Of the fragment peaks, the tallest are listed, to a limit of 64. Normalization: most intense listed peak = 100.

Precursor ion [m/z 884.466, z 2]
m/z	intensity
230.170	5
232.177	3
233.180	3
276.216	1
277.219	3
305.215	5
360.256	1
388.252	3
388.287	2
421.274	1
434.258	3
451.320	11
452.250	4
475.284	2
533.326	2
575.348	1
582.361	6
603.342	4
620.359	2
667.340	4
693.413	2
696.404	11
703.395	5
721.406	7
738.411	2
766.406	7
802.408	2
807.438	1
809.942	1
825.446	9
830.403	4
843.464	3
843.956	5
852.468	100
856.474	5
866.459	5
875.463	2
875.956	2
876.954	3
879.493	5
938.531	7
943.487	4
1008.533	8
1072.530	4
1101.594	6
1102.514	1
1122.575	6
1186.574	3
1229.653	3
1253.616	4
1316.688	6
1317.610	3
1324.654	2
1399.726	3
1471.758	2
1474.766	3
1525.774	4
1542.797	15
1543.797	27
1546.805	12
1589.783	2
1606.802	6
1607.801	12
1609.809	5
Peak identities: 451.320 is y1 | 582.361 is y2 | 696.404 is y3 | 825.446 is y4 | 938.531 is y5 | 1101.594 is y6 | 1229.653 is y7 | 1316.688 is y8 | 452.250 is b1 | 667.340 is b3 | 830.403 is b4 | 943.487 is b5 | 1072.530 is b6 | 1186.574 is b7 | 1317.610 is b8 | 807.438 is y4-H2O | 475.284 is b2-CH4SO | 603.342 is b3-CH4SO | 766.406 is b4-CH4SO | 879.493 is b5-CH4SO | 1008.533 is b6-CH4SO | 1122.575 is b7-CH4SO | 1253.616 is b8-CH4SO | 802.408 is a4 | 852.468 is p-CH4SO 2+ | 875.463 is p-H2O 2+ | 875.956 is p-NH3 2+ | 305.215 is cleaved tag
Possible sequences:
* [TMTpro]-M[Oxidation]SQYLENMK[TMTpro] (99%)
PTMs: a TMTpro tag on the N-terminus, oxidation on M1 and a TMTpro tag on K9
Calculated monoisotopic mass: 1766.9192 Da
Cleavages seen: 8 of 8
Taxon: Mus musculus
Neutral mass: 1766.917 Da

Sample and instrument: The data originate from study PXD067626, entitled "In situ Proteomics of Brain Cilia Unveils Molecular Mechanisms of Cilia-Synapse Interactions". This one is from Mus musculus. Conditions of this sample: extract: streptavidin-enriched biotinylated proteins; fraction: fraction 6. Protein cleavage by trypsin. Fragmentation technique: HCD.